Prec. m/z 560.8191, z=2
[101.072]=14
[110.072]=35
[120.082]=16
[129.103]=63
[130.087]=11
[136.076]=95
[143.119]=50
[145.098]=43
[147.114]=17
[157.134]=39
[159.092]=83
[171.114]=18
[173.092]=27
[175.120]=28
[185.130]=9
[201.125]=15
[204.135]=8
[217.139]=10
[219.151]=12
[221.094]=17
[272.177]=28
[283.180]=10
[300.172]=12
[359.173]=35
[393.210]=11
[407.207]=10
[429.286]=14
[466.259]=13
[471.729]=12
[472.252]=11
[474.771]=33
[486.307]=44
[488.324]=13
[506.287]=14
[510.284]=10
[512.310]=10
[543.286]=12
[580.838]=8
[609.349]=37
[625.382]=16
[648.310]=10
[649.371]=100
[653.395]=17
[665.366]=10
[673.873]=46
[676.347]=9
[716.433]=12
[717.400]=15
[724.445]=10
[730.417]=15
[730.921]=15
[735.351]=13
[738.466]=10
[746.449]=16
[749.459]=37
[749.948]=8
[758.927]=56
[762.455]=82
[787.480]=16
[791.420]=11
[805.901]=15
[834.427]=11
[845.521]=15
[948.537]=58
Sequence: TAWLYGPGKK [probable, 90%]
PTMs: none
Chemical formula: C54H81N13O13
Calculated mass: 1119.6077 Da
Error: +14.2 ppm
Explained intensity: 50%
Bonds covered: 6 of 9
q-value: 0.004
Protein match: dTDP-4-dehydrorhamnose reductase (rfbD, A0A4P6HS07)
Position in protein: 157-166
Residues whose order the peaks leave open: T1-A2, P7-K9
Fragment annotation:
649.371  y6+
136.076  immonium Y
159.092  immonium W
762.455  y7+
129.103  y1-H2O+
948.537  y8+
486.307  y5+
145.098  a2+
359.173  b3+
474.771  y8++
272.177  int WL-CO
173.092  b2+
147.114  y1+
221.094  int YG
429.286  y4+
466.259  y8-NH3++
300.172  int WL
130.087  y1-NH3+
283.180  int PGK

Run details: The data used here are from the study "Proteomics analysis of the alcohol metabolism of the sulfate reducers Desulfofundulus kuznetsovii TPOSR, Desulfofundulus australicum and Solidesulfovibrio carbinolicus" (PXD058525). Peptides were produced with trypsin as the protease. MS instrument: Orbitrap Exploris 480 | fragmentation: HCD.